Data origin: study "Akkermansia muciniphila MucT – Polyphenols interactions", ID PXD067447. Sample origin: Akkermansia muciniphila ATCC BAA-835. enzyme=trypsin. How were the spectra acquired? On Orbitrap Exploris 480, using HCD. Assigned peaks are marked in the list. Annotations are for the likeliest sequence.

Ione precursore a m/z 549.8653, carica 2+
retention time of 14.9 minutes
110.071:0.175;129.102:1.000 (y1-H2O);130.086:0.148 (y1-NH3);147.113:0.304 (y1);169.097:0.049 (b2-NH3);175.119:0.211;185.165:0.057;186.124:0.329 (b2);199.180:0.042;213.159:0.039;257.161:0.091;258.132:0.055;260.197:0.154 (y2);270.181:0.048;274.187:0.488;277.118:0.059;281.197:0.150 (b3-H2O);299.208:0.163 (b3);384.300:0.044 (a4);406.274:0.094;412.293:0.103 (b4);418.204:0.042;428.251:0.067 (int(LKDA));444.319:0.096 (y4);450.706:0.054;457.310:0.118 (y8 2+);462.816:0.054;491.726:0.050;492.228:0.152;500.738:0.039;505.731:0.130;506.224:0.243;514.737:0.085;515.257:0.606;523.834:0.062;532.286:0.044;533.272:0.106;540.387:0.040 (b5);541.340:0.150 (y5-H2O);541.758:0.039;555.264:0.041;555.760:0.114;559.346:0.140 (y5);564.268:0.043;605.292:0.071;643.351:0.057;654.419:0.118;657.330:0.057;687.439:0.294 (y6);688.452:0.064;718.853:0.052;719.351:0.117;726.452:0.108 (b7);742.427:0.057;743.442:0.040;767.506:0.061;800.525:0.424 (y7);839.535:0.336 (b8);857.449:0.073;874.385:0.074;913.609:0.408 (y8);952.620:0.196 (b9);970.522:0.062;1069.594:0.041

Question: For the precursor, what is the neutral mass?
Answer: Evaluating 2 × (m/z − 1.00728) gives 1097.716 Da.

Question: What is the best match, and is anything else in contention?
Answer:
1. GKLLKDAIIK (prob. 99%)
Likely also present: QSGGRGQYGHVVIDVKPNER (4+), giving y1 175.119, y3 418.204, y4 515.257, y5 643.351, y6 742.427, y7 857.449, y9 1069.594